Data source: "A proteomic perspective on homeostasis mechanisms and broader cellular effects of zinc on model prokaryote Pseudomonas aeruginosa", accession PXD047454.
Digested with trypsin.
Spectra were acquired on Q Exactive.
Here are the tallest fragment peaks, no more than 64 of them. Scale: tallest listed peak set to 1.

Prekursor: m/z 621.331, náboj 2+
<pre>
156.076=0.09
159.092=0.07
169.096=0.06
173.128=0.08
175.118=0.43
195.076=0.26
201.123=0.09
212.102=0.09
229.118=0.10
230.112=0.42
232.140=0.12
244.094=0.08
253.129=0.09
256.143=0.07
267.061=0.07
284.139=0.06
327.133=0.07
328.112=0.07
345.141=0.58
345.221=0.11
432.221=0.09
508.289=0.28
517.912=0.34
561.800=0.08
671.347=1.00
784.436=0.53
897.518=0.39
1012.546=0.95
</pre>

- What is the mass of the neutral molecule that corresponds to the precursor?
  It is 1240.647 Da, since (m/z − 1.00728) × 2 gives that value.

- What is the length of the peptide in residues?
  10 residues in total.

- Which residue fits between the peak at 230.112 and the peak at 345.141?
  The spacing comes out at 115.029. That corresponds to aspartate (D), residue mass 115.027.

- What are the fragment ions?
  175.118 y1, 201.123 internal-DL-CO, 212.102 b2-H2O, 229.118 internal-DL, 230.112 b2, 232.140 y2, 244.094 internal-QD, 327.133 b3-H2O, 328.112 b3-NH3, 345.141 b3, 345.221 y3, 508.289 y4, 561.800 y9-H2O++, 671.347 y5, 784.436 y6, 897.518 y7, 1012.546 y8

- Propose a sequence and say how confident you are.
  TQDLLYYLGR
Reliability: 99%